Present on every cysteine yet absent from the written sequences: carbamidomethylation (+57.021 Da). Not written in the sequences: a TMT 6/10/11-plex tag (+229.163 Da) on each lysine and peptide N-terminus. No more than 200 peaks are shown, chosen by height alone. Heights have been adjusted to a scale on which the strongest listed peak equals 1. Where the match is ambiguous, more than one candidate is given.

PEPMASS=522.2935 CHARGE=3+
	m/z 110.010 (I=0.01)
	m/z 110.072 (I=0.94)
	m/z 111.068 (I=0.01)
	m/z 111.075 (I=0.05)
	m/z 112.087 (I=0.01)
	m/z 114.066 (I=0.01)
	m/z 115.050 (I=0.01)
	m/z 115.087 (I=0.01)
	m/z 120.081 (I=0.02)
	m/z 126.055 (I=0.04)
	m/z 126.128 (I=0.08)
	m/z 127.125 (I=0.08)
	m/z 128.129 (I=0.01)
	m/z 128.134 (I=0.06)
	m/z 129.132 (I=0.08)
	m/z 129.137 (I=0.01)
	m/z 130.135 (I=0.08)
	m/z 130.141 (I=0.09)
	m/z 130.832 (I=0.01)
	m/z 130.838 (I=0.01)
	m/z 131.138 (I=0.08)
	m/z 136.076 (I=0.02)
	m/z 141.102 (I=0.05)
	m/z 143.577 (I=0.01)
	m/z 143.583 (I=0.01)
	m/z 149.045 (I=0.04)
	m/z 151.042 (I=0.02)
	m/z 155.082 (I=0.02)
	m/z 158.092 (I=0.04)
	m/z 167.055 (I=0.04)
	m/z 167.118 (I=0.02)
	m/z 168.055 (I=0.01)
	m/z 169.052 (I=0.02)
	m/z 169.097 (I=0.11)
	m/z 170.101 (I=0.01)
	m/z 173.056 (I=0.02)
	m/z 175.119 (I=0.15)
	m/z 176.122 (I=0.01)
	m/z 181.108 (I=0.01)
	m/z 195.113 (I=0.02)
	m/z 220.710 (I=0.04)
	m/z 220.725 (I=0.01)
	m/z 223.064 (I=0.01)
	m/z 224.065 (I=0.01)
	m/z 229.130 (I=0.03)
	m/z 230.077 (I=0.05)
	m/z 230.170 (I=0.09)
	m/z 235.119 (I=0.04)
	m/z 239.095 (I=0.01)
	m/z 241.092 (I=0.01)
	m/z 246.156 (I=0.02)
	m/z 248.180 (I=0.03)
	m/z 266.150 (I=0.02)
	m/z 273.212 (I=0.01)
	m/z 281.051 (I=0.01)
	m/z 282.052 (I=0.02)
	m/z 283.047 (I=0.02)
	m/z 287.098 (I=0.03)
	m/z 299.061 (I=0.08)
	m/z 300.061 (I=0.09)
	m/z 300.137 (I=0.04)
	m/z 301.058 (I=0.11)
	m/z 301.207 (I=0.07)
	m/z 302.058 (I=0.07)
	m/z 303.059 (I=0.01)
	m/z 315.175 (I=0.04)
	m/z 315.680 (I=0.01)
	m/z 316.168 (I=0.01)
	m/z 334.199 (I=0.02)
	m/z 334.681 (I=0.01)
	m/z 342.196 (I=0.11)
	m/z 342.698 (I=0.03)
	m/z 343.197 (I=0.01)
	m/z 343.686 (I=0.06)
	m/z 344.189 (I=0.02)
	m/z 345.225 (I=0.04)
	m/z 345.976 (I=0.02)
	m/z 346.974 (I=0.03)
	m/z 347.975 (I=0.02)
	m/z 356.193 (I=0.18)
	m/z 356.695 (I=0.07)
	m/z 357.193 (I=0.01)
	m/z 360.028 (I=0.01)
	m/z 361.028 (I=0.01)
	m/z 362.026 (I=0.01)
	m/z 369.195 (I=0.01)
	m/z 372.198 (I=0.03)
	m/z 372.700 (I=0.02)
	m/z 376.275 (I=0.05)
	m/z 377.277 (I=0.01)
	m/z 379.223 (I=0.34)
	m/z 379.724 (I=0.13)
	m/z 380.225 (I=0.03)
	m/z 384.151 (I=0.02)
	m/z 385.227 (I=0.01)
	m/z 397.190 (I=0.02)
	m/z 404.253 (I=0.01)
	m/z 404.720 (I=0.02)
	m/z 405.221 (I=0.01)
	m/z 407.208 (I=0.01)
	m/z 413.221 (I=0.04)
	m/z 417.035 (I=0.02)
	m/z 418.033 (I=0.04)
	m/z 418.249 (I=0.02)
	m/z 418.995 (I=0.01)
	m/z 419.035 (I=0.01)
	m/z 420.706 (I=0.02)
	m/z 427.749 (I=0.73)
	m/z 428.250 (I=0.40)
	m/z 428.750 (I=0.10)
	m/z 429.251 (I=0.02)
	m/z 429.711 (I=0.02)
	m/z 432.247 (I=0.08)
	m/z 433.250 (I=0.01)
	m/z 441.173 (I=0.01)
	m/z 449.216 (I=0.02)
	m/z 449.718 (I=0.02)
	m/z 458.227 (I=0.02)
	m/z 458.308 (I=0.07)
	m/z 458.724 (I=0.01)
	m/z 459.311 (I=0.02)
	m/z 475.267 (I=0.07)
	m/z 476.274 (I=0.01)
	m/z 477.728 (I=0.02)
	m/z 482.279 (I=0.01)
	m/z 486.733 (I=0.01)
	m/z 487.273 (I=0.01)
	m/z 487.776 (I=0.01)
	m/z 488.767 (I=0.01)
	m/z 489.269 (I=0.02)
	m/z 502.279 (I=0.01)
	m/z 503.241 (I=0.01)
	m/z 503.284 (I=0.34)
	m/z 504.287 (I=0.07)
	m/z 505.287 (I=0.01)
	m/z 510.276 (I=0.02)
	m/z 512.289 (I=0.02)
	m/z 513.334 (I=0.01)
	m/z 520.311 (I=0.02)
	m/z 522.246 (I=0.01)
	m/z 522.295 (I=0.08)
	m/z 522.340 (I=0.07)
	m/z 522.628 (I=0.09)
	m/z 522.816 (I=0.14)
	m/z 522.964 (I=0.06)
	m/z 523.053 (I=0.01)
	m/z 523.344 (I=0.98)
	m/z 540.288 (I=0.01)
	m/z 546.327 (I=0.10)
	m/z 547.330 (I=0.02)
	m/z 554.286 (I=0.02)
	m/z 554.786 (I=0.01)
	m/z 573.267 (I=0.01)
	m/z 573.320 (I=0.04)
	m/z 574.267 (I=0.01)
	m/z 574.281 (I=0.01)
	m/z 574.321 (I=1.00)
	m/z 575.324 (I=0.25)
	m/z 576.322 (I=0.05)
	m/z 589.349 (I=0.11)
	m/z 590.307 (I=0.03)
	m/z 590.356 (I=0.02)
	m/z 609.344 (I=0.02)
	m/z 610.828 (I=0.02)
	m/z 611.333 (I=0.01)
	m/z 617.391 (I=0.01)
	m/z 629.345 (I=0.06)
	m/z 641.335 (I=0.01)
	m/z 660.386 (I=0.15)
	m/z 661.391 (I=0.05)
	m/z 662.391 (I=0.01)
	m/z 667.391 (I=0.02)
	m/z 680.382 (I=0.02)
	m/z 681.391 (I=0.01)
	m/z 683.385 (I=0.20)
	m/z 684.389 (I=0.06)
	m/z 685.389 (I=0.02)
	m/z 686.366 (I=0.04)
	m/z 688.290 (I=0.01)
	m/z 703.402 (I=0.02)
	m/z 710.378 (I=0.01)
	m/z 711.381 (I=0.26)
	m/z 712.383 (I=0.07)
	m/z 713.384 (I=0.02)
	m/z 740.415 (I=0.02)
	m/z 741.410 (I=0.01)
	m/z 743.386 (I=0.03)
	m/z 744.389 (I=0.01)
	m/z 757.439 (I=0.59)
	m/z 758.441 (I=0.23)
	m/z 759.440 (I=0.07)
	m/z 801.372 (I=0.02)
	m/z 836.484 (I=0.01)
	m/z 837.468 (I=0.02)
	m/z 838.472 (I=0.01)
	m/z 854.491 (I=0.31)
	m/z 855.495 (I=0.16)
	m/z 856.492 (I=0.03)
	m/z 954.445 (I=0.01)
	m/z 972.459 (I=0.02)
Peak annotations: 175.119 y1 +R, 246.156 y2 +A, 345.225 y3 +V, 458.308 y4 +L, 589.349 y5 +M, 660.386 y6 +A, 757.439 y7 +P, 379.223 y7^2, 854.491 y8 +P, 427.749 y8^2, 301.207 b1 +A, 432.247 b2 +M, 503.284 b3 +A, 574.321 b4 +A, 711.381 b5 +H, 356.193 b5^2, 404.720 b6^2 +P, 488.767 b8^2 +PA, 554.286 b9^2 +M, 610.828 b10^2 +L, 158.092 y1-17, 229.130 y2-17, 740.415 y7-17, 837.468 y8-17, 273.212 a1, 404.253 a2, 546.327 a4, 683.385 a5, 522.295 prec^3, 141.102 internal PA-28, 167.118 internal PP-28, 169.097 internal PA, 195.113 internal PP, 235.119 internal HP, 266.150 internal PPA, 300.137 internal PAM, 316.168 internal AML, 397.190 internal PPAM, 413.221 internal PAML, 510.276 internal PPAML, 512.289 internal PAMLV, 609.344 internal PPAMLV, 110.072 H immonium, 112.087 R-17 immonium, 230.170 whole tag, 126.128 tag reporter, 127.125 tag reporter, 128.129 tag reporter, 128.134 tag reporter, 129.132 tag reporter, 129.137 tag reporter, 130.135 tag reporter, 130.141 tag reporter, 131.138 tag reporter, 111.075 H immonium 13C, 170.101 internal PA 13C, 176.122 y1 13C, 356.695 b5^2 13C, 357.193 b5^2 13C2, 379.724 y7^2 13C, 380.225 y7^2 13C2, 405.221 b6^2 13C, 428.250 y8^2 13C, 428.750 y8^2 13C2, 429.251 y8^2 13C3, 433.250 b2 13C, 459.311 y4 13C, 504.287 b3 13C, 505.287 b3 13C2, 522.628 prec^3 13C, 522.964 prec^3 13C2, 547.330 a4 13C, 554.786 b9^2 13C, 575.324 b4 13C, 590.356 y5 13C, 611.333 b10^2 13C, 661.391 y6 13C, 662.391 y6 13C2, 684.389 a5 13C, 685.389 a5 13C2, 712.383 b5 13C, 713.384 b5 13C2, 758.441 y7 13C, 759.440 y7 13C2, 838.472 y8-17 13C, 855.495 y8 13C, 856.492 y8 13C2
Call: AMAAHPPAMLVAR
Confidence: 0.99
Mods: only the fixed ones
Explained intensity: 71%
Bond coverage: 12 of 12
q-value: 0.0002
Order taken from the database: none

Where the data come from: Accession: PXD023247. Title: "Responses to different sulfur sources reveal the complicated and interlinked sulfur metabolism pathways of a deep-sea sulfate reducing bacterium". The biological material was derived from Oceanidesulfovibrio marinus. Experimental condition: run type: fraction series; strain: CS1; material: cells. Proteins were cut into peptides with trypsin. Spectra from Q Exactive Plus, fragmentation method HCD.